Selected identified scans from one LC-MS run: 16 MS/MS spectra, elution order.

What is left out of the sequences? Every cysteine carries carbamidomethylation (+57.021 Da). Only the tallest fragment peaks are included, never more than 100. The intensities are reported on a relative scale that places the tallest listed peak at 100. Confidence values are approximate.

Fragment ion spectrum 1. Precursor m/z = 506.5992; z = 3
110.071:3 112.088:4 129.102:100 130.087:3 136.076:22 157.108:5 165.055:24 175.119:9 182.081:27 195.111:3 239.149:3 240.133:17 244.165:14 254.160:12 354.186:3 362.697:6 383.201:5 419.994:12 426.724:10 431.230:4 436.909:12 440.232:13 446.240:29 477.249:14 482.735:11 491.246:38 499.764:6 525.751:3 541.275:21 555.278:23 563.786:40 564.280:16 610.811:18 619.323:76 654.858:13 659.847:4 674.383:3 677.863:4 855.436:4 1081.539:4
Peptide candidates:
- RPEGQRQEQKVY - secure
What each peak is: 112.088 imm R-NH3, 136.076 imm Y, 182.081 y1, 254.160 b2, 354.186 b6-NH3++, 362.697 b6++, 383.201 b3, 426.724 b7++, 482.735 b8-NH3++, 491.246 b8++, 555.278 b9++, 610.811 b10-NH3++, 619.323 b10++, 659.847 b11-H2O++

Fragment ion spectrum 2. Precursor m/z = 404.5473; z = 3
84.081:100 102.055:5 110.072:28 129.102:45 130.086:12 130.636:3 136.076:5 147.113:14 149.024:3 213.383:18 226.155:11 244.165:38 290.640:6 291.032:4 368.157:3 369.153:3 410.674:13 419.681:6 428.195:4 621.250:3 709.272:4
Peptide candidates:
- KEETHETLPK - probable
What each peak is: 84.081 imm K-NH3, 102.055 imm E, 110.072 imm H, 129.102 y1-H2O, 130.086 y1-NH3, 147.113 y1, 226.155 y2-H2O, 244.165 y2, 368.157 internal-ETH, 369.153 b6-NH3++, 419.681 b7-NH3++, 428.195 b7++

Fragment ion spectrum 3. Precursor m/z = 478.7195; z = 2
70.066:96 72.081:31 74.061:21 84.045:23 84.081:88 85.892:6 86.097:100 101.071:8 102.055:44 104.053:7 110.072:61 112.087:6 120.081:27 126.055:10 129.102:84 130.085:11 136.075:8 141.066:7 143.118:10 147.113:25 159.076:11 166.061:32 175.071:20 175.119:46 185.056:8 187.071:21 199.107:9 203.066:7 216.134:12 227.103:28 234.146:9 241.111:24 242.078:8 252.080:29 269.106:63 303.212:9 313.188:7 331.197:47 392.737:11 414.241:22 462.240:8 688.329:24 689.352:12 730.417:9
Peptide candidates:
- MHPEMPSK - secure
What each peak is: 70.066 imm P, 84.045 imm E-H2O, 84.081 imm K-NH3, 102.055 imm E, 104.053 imm M, 110.072 imm H, 129.102 y1-H2O, 130.085 y1-NH3, 147.113 y1, 216.134 y2-H2O, 234.146 y2, 241.111 a2, 269.106 b2, 313.188 y3-H2O, 331.197 y3, 462.240 y4, 688.329 y6

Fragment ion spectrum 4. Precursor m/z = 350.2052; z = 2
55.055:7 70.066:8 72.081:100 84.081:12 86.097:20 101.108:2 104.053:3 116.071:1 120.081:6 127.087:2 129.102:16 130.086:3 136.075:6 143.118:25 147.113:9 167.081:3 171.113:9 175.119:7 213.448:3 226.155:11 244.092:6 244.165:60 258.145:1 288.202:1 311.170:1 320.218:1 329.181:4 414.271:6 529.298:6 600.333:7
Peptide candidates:
- VADGLPK - secure
What each peak is: 70.066 imm P, 72.081 imm V, 84.081 imm K-NH3, 86.097 imm L/I, 101.108 imm K, 129.102 y1-H2O, 130.086 y1-NH3, 143.118 a2, 147.113 y1, 171.113 b2, 226.155 y2-H2O, 244.092 internal-ADG, 244.165 y2, 258.145 a3, 414.271 y4, 529.298 y5, 600.333 y6

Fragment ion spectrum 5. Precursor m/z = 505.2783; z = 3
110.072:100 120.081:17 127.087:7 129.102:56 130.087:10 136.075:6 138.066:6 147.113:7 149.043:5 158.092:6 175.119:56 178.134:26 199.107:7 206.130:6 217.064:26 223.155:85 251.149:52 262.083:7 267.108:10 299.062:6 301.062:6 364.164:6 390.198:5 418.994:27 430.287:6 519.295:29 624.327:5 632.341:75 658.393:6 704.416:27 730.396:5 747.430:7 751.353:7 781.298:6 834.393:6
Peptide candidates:
- HLPEHELVEVRR - probable
What each peak is: 110.072 imm H, 158.092 y1-NH3, 175.119 y1, 223.155 a2, 251.149 b2, 267.108 internal-EH, 430.287 y3, 519.295 y8++, 632.341 y10++, 658.393 y5

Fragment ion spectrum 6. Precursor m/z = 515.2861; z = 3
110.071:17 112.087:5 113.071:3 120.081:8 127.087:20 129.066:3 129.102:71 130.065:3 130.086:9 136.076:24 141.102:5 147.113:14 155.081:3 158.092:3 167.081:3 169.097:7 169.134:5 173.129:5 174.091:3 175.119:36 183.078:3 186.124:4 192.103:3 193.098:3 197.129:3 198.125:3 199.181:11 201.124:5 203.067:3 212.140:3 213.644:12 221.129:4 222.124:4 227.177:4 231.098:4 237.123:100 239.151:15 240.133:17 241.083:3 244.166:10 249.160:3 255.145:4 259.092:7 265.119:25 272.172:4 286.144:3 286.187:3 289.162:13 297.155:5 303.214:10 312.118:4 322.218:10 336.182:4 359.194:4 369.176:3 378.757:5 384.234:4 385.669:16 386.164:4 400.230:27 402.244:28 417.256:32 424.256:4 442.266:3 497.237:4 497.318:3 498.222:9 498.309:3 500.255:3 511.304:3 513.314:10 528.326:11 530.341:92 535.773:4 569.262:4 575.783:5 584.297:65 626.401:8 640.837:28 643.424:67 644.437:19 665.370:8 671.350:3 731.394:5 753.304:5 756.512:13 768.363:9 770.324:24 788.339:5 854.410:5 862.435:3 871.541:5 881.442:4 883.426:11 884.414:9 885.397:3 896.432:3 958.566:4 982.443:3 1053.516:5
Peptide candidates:
- QKEEASDILLNRK - secure
What each peak is: 112.087 imm R-NH3, 129.102 y1-H2O, 130.086 y1-NH3, 147.113 y1, 239.151 b2-H2O, 240.133 b2-NH3, 286.187 y2-NH3, 303.214 y2, 322.218 y5++, 369.176 b3-NH3, 378.757 y6++, 384.234 internal-LNR, 385.669 b7-H2O++, 386.164 b7-NH3++, 400.230 y3-NH3, 417.256 y3, 497.237 b4-H2O, 497.318 internal-LLNR, 498.222 b4-NH3, 513.314 y4-NH3, 530.341 y4, 626.401 y5-NH3, 643.424 y5, 756.512 y6, 770.324 b7-H2O, 788.339 b7, 871.541 y7, 958.566 y8

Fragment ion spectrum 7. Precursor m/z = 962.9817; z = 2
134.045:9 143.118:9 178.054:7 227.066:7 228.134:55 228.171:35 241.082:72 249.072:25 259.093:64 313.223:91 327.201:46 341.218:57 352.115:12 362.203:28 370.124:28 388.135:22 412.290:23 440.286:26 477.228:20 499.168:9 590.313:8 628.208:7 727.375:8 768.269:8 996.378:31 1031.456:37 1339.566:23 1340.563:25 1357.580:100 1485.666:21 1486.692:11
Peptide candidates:
- LGGIVKPNDGSCHLDGTGK - secure
What each peak is: 143.118 a2, 228.134 b3, 228.171 internal-VK, 313.223 a4, 327.201 internal-GGIV, 341.218 b4, 362.203 y4, 412.290 a5, 440.286 b5, 477.228 y5, 590.313 y6, 727.375 y7, 1031.456 y10, 1339.566 y13-H2O, 1340.563 y13-NH3, 1357.580 y13, 1485.666 y14

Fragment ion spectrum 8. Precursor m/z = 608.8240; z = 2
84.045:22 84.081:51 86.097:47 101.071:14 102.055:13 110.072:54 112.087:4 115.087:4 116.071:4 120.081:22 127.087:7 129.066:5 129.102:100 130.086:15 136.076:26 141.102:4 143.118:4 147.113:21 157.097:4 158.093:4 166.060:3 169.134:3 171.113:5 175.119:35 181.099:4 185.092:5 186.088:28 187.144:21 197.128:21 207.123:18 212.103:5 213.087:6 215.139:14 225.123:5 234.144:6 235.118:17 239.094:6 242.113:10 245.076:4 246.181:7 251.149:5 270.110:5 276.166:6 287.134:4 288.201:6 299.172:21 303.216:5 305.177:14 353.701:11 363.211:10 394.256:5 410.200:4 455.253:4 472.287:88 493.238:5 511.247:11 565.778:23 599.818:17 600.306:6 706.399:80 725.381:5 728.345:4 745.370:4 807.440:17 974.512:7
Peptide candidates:
- [Gln->pyro-Glu]-QIGQTPHPVTR - secure
What each peak is: 84.045 a1, 86.097 imm L/I, 101.071 imm Q, 110.072 imm H, 112.087 imm R-NH3, 143.118 internal-IG-CO, 158.093 y1-NH3, 171.113 internal-IG, 175.119 y1, 186.088 internal-GQ, 197.128 a2, 207.123 internal-PH-CO, 225.123 b2, 235.118 internal-PH, 276.166 y2, 287.134 internal-GQT, 299.172 internal-IGQ, 305.177 y5++, 353.701 y6++, 410.200 b4, 455.253 y4-NH3, 472.287 y4, 493.238 b5-H2O, 511.247 b5, 599.818 precursor-H2O++, 600.306 precursor-NH3++, 706.399 y6, 728.345 b7-NH3, 745.370 b7, 807.440 y7, 974.512 y9-H2O

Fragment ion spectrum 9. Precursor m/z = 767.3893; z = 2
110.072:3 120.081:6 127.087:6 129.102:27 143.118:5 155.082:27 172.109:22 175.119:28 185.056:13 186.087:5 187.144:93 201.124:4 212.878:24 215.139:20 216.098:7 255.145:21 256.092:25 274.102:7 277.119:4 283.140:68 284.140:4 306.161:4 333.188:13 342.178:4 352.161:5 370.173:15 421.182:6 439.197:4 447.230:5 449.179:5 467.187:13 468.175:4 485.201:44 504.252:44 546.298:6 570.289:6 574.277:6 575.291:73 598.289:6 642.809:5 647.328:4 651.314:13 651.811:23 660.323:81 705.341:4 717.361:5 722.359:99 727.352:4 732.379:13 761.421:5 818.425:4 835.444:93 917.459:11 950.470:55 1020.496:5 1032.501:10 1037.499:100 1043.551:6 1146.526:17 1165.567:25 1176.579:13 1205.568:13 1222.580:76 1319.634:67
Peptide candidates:
- TLPGQSDLFAGNGTR - secure
What each peak is: 120.081 imm F, 127.087 internal-PG-CO, 155.082 internal-PG, 175.119 y1, 186.087 internal-GQ, 187.144 a2, 215.139 b2, 216.098 internal-QS, 283.140 internal-PGQ, 333.188 y3, 370.173 internal-PGQS, 447.230 y4, 485.201 internal-PGQSD, 504.252 y5, 574.277 y11-H2O++, 575.291 y6, 651.314 y13-H2O++, 651.811 y13-NH3++, 660.323 y13++, 722.359 y7, 835.444 y8, 950.470 y9, 1037.499 y10, 1165.567 y11, 1222.580 y12, 1319.634 y13

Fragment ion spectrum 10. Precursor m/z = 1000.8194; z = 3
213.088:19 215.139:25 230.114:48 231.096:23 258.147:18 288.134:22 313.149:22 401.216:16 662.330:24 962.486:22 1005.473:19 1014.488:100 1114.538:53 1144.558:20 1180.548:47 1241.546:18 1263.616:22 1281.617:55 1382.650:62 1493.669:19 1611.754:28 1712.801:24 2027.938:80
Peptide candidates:
- TIWTQTEIPAFTTQTTSMNSVEEKEK - probable
What each peak is: 213.088 internal-TE-H2O, 215.139 b2, 230.114 internal-TQ, 231.096 internal-TE, 258.147 y2-H2O, 288.134 internal-WT, 401.216 b3, 662.330 y5, 962.486 y8, 1005.473 y18-H2O++, 1014.488 y18++, 1180.548 y10, 1281.617 y11, 1382.650 y12, 1493.669 y13-NH3, 1611.754 y14, 1712.801 y15, 2027.938 y18

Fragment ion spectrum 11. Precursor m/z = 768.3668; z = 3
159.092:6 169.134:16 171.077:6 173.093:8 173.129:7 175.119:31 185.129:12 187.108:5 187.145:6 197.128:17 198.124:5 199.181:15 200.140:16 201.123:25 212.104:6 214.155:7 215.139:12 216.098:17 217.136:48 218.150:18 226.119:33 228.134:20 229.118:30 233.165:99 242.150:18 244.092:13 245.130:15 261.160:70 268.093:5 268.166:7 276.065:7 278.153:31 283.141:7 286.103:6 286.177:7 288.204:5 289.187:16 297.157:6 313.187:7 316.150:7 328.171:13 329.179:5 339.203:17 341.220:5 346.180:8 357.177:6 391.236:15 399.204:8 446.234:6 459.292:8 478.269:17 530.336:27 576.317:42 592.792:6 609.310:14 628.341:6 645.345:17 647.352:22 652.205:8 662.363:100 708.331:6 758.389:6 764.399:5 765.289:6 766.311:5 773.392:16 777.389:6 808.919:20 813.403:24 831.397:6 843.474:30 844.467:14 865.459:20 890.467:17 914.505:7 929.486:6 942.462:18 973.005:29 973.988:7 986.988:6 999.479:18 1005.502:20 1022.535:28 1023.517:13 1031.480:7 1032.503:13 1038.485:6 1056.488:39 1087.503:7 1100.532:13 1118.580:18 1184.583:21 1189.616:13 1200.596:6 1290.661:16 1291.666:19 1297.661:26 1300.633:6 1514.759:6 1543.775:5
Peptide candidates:
- GAIDCTM[Oxidation]QILKNEGFMSLMK - secure
What each peak is: 214.155 a3, 242.150 b3, 278.153 y2, 329.179 a4, 357.177 b4, 391.236 y3, 478.269 y4, 592.792 y10++, 609.310 y5, 765.289 b7, 813.403 y7, 999.479 y17-CH4SO++, 1031.480 y17++, 1038.485 y9-H2O, 1056.488 y9, 1184.583 y10, 1297.661 y11
Another precursor seems to contribute: MITALDLDPNLYR (2+, m/z 767.90): 175.119 y1, 245.130 b2, 346.180 b3, 662.363 y5, 777.389 y6, 890.467 y7, 1005.502 y8, 1118.580 y9, 1189.616 y10, 1290.661 y11

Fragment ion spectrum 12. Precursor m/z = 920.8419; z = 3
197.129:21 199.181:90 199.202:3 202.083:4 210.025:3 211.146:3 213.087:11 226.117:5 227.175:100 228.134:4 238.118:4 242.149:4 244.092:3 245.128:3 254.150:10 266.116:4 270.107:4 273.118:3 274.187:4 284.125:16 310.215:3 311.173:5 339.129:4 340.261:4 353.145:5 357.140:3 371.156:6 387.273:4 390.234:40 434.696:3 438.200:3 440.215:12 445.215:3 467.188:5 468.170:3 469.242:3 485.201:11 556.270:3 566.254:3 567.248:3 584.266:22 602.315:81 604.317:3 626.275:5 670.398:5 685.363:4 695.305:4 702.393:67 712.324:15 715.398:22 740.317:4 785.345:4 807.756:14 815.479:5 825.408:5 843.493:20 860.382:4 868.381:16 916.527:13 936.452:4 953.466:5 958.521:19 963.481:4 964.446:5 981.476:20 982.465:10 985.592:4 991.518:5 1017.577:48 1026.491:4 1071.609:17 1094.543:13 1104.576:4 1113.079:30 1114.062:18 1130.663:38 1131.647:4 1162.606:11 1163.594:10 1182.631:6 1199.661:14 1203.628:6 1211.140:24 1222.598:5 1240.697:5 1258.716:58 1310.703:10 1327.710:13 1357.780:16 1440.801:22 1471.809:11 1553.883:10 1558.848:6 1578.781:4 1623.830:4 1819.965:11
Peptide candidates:
- LIIPVGGEGENQILQQIDKLPDGSVK - secure
What each peak is: 197.129 internal-PV, 199.181 a2, 211.146 internal-IP, 213.087 internal-PD, 227.175 b2, 242.149 internal-QI, 244.092 internal-EN, 254.150 internal-PVG, 270.107 internal-PDG, 310.215 internal-IPV, 311.173 internal-PVGG, 340.261 b3, 357.140 internal-PDGS, 390.234 y4, 440.215 internal-PVGGE, 602.315 y6, 715.398 y7, 807.756 y23+++, 843.493 y8, 958.521 y9, 991.518 y18++, 1071.609 y10, 1104.576 y21-NH3++, 1113.079 y21++, 1162.606 y22++, 1182.631 y11-NH3, 1199.661 y11, 1211.140 y23++, 1310.703 y12-NH3, 1327.710 y12, 1440.801 y13, 1553.883 y14

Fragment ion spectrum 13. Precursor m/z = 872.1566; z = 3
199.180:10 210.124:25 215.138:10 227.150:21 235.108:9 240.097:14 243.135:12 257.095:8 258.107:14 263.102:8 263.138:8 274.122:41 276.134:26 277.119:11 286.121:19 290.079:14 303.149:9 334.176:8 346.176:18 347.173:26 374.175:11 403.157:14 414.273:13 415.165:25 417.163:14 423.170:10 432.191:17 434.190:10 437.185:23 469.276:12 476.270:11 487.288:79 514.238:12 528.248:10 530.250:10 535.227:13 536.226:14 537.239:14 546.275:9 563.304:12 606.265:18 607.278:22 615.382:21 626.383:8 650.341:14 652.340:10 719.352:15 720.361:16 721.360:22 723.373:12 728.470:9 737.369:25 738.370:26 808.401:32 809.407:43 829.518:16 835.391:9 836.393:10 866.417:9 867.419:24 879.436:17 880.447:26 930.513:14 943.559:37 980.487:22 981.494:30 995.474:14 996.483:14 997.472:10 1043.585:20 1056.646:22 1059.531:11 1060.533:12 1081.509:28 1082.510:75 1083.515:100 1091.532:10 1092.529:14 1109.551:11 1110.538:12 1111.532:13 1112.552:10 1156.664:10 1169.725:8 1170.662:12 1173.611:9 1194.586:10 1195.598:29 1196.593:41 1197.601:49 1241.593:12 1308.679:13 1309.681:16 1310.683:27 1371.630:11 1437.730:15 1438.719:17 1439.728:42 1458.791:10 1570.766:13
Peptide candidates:
- FQAALKDGVLLCELINTLKPGSVK - secure
What each peak is: 276.134 b2, 347.173 b3, 469.276 y5-H2O, 487.288 y5, 615.382 y6, 650.341 b12-NH3++, 723.373 b13++, 728.470 y7, 829.518 y8, 930.513 b9, 943.559 y9, 1043.585 b10, 1056.646 y10, 1156.664 b11, 1169.725 y11, 1458.791 y13

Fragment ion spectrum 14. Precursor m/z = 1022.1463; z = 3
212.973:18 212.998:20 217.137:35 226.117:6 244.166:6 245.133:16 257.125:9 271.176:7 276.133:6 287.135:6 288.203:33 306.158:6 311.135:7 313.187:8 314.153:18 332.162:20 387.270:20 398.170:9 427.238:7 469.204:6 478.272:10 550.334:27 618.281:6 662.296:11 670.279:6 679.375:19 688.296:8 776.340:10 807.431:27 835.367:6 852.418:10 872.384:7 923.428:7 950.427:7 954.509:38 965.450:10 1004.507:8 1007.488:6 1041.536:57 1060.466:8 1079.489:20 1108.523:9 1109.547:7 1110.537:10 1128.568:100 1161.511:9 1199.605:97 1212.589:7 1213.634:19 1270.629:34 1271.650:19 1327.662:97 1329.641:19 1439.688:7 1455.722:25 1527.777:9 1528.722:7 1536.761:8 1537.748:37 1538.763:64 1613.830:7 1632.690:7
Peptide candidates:
- MISLFDNEEVGSESAQGAASSFQEYVLR - secure
What each peak is: 217.137 a2, 245.133 b2, 257.125 internal-AQG, 271.176 y2-NH3, 276.133 internal-FQ, 287.135 internal-SAQ, 288.203 y2, 314.153 b3-H2O, 332.162 b3, 387.270 y3, 427.238 b4-H2O, 550.334 y4, 679.375 y5, 807.431 y6, 950.427 b8, 954.509 y7, 1041.536 y8, 1128.568 y9, 1161.511 b10-NH3, 1199.605 y10, 1270.629 y11, 1327.662 y12, 1455.722 y13

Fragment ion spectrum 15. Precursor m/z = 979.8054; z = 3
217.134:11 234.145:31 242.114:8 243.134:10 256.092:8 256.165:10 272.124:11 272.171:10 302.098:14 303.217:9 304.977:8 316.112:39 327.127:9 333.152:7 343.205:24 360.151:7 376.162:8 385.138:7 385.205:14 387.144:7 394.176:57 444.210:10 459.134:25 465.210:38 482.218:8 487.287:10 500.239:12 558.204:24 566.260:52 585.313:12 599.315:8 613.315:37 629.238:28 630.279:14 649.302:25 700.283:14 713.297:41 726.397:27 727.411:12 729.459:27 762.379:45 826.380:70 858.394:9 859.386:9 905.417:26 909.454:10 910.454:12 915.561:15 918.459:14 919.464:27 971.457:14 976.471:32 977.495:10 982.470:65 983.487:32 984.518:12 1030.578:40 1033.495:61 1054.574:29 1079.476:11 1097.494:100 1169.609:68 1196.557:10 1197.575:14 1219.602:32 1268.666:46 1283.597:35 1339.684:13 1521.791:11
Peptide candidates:
- AALEDLLKEADVAEDASVDGVLM[Oxidation]TACSK - secure
What each peak is: 234.145 y2, 243.134 internal-LE, 256.165 b3, 272.124 internal-VDG, 316.112 internal-EAD, 376.162 y3-H2O, 385.205 b4, 394.176 y3, 444.210 internal-KEAD, 465.210 y4, 482.218 b5-H2O, 500.239 b5, 566.260 y5, 585.313 b11++, 613.315 b6, 713.297 y6, 726.397 b7, 762.379 y7-CH4SO, 826.380 y7, 982.470 y9, 1033.495 y10-CH4SO, 1054.574 b10, 1079.476 y10-H2O, 1097.494 y10, 1169.609 b11, 1196.557 y11, 1219.602 y23++, 1268.666 b12, 1283.597 y12, 1339.684 b13

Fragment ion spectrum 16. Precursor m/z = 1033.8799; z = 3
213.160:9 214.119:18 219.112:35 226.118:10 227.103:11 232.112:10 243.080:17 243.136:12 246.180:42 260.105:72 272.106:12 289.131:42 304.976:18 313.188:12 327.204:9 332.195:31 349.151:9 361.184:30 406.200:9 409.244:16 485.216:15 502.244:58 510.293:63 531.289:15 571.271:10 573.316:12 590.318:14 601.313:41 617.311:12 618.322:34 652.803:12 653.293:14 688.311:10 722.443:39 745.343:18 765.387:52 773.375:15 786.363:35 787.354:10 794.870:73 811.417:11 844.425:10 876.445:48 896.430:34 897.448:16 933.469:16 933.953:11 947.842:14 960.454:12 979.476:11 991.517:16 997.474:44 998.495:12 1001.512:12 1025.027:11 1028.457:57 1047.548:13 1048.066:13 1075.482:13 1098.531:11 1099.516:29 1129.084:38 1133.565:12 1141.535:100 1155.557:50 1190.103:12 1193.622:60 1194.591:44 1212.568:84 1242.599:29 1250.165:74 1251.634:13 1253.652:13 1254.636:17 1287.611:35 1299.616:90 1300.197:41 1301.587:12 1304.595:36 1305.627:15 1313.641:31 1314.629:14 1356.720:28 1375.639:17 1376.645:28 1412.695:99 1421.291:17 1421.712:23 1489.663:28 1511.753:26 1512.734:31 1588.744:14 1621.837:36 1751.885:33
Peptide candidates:
- VCKNVLEYLAITEVVDRMEDLVTYVK - probable
What each peak is: 232.112 a2, 246.180 y2, 260.105 b2, 327.204 internal-NVL, 406.200 internal-LEY, 409.244 y3, 485.216 b4-NH3, 502.244 b4, 510.293 y4, 573.316 a5, 601.313 b5, 618.322 y10-H2O++, 722.443 y6, 1047.548 y18++, 1129.084 y19++, 1193.622 y20++, 1250.165 y21++, 1253.652 y10, 1356.720 y23++

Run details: Sample organism: Dreissena polymorpha. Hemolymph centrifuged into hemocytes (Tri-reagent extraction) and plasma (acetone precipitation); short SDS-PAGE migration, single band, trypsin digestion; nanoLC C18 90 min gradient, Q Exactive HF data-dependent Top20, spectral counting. Digestion: trypsin. Spectra were acquired on Q Exactive HF.